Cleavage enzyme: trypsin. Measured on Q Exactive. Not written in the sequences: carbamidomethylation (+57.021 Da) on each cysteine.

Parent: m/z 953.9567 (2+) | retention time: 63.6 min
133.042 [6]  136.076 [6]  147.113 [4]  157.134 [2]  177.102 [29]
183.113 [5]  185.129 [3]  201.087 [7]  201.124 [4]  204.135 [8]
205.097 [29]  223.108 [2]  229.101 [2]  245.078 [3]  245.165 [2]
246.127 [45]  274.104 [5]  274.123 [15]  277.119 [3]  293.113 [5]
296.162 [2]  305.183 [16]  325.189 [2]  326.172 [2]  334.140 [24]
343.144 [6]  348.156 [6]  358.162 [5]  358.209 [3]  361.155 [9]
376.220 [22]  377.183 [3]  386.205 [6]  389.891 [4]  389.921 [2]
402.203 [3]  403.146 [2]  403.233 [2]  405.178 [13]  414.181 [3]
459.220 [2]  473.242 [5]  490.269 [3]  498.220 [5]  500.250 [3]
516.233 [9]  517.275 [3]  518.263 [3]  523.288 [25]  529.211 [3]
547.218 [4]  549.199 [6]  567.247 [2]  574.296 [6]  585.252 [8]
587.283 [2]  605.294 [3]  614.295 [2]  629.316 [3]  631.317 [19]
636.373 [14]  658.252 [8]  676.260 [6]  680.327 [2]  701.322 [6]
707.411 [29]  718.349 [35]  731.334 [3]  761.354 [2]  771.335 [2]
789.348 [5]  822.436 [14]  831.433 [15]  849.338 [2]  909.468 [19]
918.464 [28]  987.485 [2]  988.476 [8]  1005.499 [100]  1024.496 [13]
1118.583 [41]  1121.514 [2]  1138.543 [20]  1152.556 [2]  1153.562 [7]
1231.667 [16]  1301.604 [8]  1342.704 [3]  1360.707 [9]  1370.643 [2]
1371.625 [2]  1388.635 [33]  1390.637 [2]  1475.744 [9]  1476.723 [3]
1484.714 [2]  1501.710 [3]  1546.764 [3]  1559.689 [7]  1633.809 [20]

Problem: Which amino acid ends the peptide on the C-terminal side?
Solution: The residue is lysine (K).

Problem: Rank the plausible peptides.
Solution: CISADELISSLSGGNQQK
Match probability: 0.90

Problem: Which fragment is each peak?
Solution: 133.042 = a1; 147.113 = y1; 183.113 = internal-IS-H2O; 201.124 = internal-IS; 245.078 = internal-DE; 246.127 = a2; 274.104 = internal-SAD; 274.123 = b2; 343.144 = b3-H2O; 358.162 = internal-DEL; 361.155 = b3; 386.205 = y3-NH3; 403.146 = internal-SADE; 403.233 = y3; 414.181 = b4-H2O; 500.250 = y4-NH3; 517.275 = y4; 529.211 = b5-H2O; 547.218 = b5; 574.296 = y5; 614.295 = y6-NH3; 631.317 = y6; 658.252 = b6-H2O; 676.260 = b6; 701.322 = y7-NH3; 718.349 = y7; 761.354 = a7; 771.335 = b7-H2O; 789.348 = b7; 831.433 = y8; 918.464 = y9; 987.485 = y10-H2O; 988.476 = y10-NH3; 1005.499 = y10; 1118.583 = y11; 1231.667 = y12; 1342.704 = y13-H2O; 1360.707 = y13; 1475.744 = y14; 1546.764 = y15; 1633.809 = y16

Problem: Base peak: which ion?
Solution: Assignment for m/z 1005.499: y10, i.e. the last 10 residues (SSLSGGNQQK), charge 1+.

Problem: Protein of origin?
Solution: Ribose/galactose/methyl galactoside import ATP-binding protein (mglA, A0A0B7GQP1, Treponema phagedenis), residues 388 to 405.